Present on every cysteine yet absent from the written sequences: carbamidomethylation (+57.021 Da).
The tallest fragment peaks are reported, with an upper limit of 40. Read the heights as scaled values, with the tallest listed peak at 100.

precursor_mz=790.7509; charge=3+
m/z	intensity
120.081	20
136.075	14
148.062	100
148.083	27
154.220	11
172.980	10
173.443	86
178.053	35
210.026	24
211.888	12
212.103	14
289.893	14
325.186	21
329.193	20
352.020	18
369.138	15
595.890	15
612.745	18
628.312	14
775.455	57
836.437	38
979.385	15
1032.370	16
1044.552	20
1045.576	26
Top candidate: NPIVFQPPSQAFPGDPVLHPGR
Certainty: probable
Other contenders: none close
Modified residues: none | Theoretical neutral mass: 2369.2280 Da | Mass error: +1.2 ppm | Matched intensity: 31% | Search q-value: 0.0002 | Protein match: Stabilizer of axonemal microtubules 4 (Saxo4, Q148A4) | Residues: 214-235 | Neutral mass: 2369.231 Da
Explained peaks:
- 120.081: imm(F)
- 212.103: b2
- 325.186: b3
- 329.193: y3
- 628.312: PPSQAF internal
- 775.455: y7
- 836.437: y16^2
- 1044.552: y10

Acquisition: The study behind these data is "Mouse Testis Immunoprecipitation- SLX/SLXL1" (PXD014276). The specimen is from Mus musculus. Sample conditions: material: testis lysate; treatment: SLX/SLXL1 antibody immunoprecipitation. Protease for the digest: trypsin. Note that fragmentation was by HCD.